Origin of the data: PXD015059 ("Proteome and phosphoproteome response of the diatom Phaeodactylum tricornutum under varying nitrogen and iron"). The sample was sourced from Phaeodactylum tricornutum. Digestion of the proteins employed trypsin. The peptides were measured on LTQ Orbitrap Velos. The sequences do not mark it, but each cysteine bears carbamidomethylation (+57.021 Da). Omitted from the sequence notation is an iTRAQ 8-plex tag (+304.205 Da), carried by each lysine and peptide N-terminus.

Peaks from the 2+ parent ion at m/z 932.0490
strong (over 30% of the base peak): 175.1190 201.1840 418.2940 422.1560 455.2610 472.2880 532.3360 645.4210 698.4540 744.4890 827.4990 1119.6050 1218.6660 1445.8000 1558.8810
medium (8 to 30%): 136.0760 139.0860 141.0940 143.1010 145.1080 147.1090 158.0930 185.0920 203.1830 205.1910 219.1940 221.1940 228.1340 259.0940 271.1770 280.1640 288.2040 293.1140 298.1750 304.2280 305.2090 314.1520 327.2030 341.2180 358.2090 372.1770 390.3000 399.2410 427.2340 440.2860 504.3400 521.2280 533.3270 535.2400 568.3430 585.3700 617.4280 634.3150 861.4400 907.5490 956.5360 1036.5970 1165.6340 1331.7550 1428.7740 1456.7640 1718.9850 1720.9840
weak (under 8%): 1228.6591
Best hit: LNLVYEELLPSIR - very high, 99%
Modifications: only the fixed ones
Formula: C79[13C]7H143N20[15N]O24
Calculated monoisotopic mass: 1862.0820 Da
Precursor mass error: +0.8 ppm
Explained intensity: 81%
Cleavages seen: 11 of 12
From protein: Uncharacterized protein (PTTT1_LOCUS41998, A0A8J9SC95)
Order not shown by the fragments: P10-S11
Labelled peaks:
136.0760,Imm-Y
158.0930,y1-17
175.1190,y1
185.0920,int(PS)
228.1340,int(NL)
259.0940,int(EE)
271.1770,y2-17
280.1640,int(LPS-18)
288.2040,y2
293.1140,int(YE)
298.1750,int(LPS)
305.2090,cleaved tag
327.2030,int(NLV)
341.2180,y6-17(2+)
358.2090,y3-17
372.1770,int(EEL)
390.3000,a1
418.2940,b1
422.1560,int(YEE)
455.2610,y4-17
472.2880,y4
504.3400,a2
532.3360,b2
535.2400,int(YEEL)
568.3430,y5-17
585.3700,y5
617.4280,a3
645.4210,b3
698.4540,y6
744.4890,b4
827.4990,y7
907.5490,b5
956.5360,y8
1036.5970,b6
1119.6050,y9
1165.6340,b7
1218.6660,y10
1331.7550,y11
1428.7740,y12-17
1445.8000,y12
1558.8810,b11-17